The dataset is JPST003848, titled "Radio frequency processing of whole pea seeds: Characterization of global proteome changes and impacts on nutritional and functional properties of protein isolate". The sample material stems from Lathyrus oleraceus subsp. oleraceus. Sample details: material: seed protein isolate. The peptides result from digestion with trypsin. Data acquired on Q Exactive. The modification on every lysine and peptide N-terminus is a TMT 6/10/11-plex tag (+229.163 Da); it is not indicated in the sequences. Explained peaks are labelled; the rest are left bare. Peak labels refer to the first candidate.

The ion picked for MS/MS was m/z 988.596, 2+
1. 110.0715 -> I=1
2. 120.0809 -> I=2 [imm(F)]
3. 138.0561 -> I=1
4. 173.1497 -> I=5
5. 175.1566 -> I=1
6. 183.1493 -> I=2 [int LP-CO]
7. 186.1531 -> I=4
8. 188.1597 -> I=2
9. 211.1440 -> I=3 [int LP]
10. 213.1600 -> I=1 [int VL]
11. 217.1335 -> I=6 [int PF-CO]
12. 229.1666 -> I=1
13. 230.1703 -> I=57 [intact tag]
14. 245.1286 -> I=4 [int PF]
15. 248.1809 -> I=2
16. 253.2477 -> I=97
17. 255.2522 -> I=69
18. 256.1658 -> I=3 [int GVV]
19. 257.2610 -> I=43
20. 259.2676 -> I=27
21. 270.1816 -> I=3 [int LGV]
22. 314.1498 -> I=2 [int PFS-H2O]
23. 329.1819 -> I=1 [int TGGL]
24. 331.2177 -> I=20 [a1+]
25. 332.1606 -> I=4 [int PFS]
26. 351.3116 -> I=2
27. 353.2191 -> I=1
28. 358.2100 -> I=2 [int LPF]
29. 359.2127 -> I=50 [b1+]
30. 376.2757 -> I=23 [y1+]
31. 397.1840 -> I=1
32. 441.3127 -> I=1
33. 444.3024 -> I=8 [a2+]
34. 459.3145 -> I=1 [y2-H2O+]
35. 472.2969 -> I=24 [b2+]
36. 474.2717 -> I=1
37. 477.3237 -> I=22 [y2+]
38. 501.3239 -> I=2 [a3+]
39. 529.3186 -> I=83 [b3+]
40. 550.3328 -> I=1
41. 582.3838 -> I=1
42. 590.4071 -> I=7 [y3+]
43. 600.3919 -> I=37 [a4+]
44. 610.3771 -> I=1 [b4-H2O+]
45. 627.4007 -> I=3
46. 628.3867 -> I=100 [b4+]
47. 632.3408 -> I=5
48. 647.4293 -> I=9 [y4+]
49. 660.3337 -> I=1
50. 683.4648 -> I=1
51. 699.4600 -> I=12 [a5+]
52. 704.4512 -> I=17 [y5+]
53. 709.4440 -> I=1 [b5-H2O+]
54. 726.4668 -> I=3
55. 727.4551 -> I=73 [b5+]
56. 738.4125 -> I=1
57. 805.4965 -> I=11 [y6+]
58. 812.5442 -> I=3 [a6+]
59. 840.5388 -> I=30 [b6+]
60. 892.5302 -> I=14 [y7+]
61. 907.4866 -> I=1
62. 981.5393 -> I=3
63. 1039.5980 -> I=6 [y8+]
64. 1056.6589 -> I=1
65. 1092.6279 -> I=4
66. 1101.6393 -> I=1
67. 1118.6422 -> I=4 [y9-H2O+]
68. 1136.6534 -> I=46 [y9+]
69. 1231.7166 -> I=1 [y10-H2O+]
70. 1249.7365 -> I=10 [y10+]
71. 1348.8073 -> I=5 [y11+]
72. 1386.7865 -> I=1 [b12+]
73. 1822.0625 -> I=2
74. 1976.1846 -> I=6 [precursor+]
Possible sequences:
- ELGVVLPFSTGGLTK (confidence 0.99)
Modifications: only the fixed ones
Elemental formula: C86[13C]8H156N18[15N]2O25
Matched intensity: 71%
Organism: Pisum sativum
Residues the ladder does not order: none